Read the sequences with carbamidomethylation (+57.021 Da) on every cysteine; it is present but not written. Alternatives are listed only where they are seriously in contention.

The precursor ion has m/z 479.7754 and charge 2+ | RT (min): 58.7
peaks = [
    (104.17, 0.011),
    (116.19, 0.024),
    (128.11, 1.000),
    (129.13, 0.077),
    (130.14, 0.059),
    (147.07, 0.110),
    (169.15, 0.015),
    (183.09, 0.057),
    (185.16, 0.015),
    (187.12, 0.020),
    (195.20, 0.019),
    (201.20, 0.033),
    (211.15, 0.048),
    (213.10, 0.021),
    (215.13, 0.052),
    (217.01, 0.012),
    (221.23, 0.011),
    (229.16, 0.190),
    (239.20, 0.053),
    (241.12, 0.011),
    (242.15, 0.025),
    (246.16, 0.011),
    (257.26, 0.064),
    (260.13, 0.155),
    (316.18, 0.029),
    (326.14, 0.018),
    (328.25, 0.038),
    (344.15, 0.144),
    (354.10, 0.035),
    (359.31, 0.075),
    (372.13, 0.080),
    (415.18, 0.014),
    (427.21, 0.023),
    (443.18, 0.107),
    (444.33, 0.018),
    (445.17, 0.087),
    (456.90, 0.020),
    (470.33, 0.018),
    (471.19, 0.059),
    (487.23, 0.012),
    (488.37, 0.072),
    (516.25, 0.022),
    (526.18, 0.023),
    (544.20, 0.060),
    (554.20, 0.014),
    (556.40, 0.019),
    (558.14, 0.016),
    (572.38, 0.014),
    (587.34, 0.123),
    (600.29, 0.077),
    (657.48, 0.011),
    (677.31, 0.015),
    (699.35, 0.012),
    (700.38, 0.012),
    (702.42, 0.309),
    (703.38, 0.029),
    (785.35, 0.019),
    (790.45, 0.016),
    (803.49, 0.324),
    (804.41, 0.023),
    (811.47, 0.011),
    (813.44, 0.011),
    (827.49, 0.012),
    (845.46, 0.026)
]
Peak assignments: 147.07 y1, 260.13 y2, 359.31 y3, 488.37 y4, 587.34 y5, 702.42 y6, 803.49 y7, 257.26 b2, 372.13 b3, 600.29 b5, 242.15 y2-H2O, 239.20 b2-H2O, 354.10 b3-H2O, 128.11 a1, 229.16 a2, 344.15 a3, 443.18 a4, 703.38 y6 M+1, 804.41 y7 M+1
Match: [+42.0106]-ITDVEVLK
ID confidence: 90%
Error: -2.1 ppm
Share of listed intensity explained: 72%
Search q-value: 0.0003
Stretches of unproven order: none

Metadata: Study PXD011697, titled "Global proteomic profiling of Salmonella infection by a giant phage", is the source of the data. The sample was taken from Salmonella phage SPN3US. Sample conditions: material: cells; medium: M9CA medium with glucose. Enzyme: trypsin. Source instrument: Orbitrap Fusion Lumos. MS2 resolution: low (0.5 m/z tolerance).